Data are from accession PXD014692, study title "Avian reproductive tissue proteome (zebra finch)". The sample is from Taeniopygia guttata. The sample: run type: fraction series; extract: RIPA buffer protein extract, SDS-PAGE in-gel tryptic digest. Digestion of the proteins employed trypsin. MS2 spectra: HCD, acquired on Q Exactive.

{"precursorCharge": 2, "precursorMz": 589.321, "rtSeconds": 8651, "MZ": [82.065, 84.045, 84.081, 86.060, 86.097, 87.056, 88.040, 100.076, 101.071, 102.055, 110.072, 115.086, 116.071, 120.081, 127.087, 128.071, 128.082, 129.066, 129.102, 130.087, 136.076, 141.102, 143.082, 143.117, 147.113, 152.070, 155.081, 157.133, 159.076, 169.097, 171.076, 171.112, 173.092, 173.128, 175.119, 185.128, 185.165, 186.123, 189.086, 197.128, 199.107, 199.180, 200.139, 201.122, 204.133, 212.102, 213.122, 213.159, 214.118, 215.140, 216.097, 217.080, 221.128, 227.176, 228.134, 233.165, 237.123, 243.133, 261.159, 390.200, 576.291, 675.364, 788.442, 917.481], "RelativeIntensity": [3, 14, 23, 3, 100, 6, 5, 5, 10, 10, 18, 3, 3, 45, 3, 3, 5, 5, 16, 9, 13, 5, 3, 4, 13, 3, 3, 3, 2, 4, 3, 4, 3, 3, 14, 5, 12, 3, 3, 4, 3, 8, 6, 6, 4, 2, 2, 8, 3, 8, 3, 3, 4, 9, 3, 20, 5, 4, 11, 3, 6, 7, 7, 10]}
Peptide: FLELVQLC[Carbamidomethyl]R
Probability: 0.98
PTMs: carbamidomethylation on C8; Molecular formula: C53H88N14O14S; Calculated monoisotopic mass: 1176.6325 Da; Intensity explained: 55%; From protein: Uncharacterized protein (VIT2, H0Z847); Position in protein: 333-341; Measured neutral mass: 1176.627 Da; Stretches of unproven order: F1-L2, Q6-C8
Fragment matches:
84.05  imm E-H2O
86.10  imm L/I
101.07  imm Q
102.06  imm E
120.08  imm F
175.12  y1
185.17  internal LV-CO
200.14  internal VQ-CO
213.16  internal LV
215.14  internal LE-CO
228.13  internal VQ
233.17  a2
243.13  internal LE
261.16  b2
390.20  b3
576.29  y4
675.36  y5
788.44  y6
917.48  y7